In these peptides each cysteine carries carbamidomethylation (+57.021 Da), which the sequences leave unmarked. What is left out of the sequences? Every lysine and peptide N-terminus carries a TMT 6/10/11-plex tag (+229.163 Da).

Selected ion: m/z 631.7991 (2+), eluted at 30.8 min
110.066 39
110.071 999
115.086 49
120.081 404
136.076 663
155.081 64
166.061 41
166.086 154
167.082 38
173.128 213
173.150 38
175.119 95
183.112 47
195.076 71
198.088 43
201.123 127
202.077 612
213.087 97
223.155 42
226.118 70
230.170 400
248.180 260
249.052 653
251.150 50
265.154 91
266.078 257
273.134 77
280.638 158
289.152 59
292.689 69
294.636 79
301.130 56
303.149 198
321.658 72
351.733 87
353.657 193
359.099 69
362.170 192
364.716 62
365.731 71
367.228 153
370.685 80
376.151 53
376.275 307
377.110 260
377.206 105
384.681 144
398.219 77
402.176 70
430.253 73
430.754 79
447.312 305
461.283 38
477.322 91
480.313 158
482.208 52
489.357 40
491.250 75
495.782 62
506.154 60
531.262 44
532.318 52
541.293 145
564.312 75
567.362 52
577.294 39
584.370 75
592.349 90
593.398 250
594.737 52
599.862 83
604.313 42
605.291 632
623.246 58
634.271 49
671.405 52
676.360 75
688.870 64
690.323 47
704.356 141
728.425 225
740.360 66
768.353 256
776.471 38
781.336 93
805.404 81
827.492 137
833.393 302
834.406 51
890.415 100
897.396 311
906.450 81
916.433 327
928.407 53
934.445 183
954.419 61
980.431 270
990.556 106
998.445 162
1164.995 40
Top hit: M(+15.99)NNYETVF, probability 0.99
Formula: C53[13C]4H84N11[15N]O18S; Monoisotopic mass: 1261.5852 Da; Matched intensity: 31%; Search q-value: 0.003; Observed mass: 1261.584 Da; Specificity: one end was not made by the enzyme
Interpreted peaks: y1 = 166.086, y2 = 265.154, b1 = 377.206, b2 = 491.250, b3 = 605.291, b4 = 768.353, b5 = 897.396, b6 = 998.445, b3-CH4SO = 541.293, b4-CH4SO = 704.356, b5-CH4SO = 833.393, b6-CH4SO = 934.445, b6-H2O = 980.431, a3 = 577.294, a4 = 740.360, immonium F = 120.081, immonium Y = 136.076, intact tag = 230.170

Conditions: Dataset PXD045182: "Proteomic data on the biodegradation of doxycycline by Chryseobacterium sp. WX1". Sample organism: Chryseobacterium sp. P567. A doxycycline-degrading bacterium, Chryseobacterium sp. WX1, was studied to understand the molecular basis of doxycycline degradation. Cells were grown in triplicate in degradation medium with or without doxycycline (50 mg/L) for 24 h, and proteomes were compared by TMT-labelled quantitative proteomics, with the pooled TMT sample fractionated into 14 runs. Sample details: strain: WX1; material: cells; time: 24 h; medium: doxycycline degradation medium. The proteins underwent trypsin digestion. Instrument and fragmentation method: Orbitrap Exploris 480, HCD.